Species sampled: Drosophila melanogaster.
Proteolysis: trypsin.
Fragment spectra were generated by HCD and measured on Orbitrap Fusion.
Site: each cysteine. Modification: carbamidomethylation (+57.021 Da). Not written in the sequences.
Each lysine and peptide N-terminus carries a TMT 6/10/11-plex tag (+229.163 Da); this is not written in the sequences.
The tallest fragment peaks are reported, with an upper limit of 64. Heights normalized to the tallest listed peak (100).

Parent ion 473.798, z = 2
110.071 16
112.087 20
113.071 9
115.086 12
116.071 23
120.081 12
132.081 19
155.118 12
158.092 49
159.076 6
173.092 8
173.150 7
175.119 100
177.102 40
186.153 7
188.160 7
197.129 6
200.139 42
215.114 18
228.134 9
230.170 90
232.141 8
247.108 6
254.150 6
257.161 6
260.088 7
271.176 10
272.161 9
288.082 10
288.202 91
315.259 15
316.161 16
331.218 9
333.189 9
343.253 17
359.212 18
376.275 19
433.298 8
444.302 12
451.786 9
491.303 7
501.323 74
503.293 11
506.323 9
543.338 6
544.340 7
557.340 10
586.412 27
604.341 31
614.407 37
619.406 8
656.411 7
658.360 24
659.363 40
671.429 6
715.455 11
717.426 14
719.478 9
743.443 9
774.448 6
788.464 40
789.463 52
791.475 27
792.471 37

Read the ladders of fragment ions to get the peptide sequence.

Precursor neutral mass is 945.581 Da (m/z 473.798, charge state 2+).

The y ladder begins at 19.018 (water plus a proton) and is read from the C-terminus:
y1 175.119: +156.101 = R
y2 232.141: +57.022 = G
y3 333.189: +101.048 = T
y5 503.293: +170.104 = a gap that fits A + V, or G + L/I (order open)
y6 604.341: +101.048 = T
From the last y ion to the whole peptide (MH+): 342.25 = L/I with the terminal +229.16

b-ion ladder, read starting at the N-terminus, from a single proton (1.007):
b1 343.253: +342.246 = L/I with the terminal +229.16
b2 444.302: +101.049 = T
b3 501.323: +57.021 = G
b4 614.407: +113.084 = L/I
b5 715.455: +101.048 = T
MH+ minus water minus the last b ion: 213.12 = a gap that fits G + R, or N + V (order open)

Match: LTGITGR, calculated mass 945.581 Da. The masses do not tell L from I, so that choice is not read from the ladders.

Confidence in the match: high
Fragment matches: imm(R-NH3) at 112.087; y1-NH3 at 158.092; y1 at 175.119; y2-NH3 at 215.114; intact tag at 230.170; y2 at 232.141; internal-TGI-H2O at 254.150; internal-TGI at 272.161; a1 at 315.259; y3-NH3 at 316.161; y3 at 333.189; b1 at 343.253; b2 at 444.302; b3 at 501.323; y5 at 503.293; a4 at 586.412; y6 at 604.341; b4 at 614.407; b5 at 715.455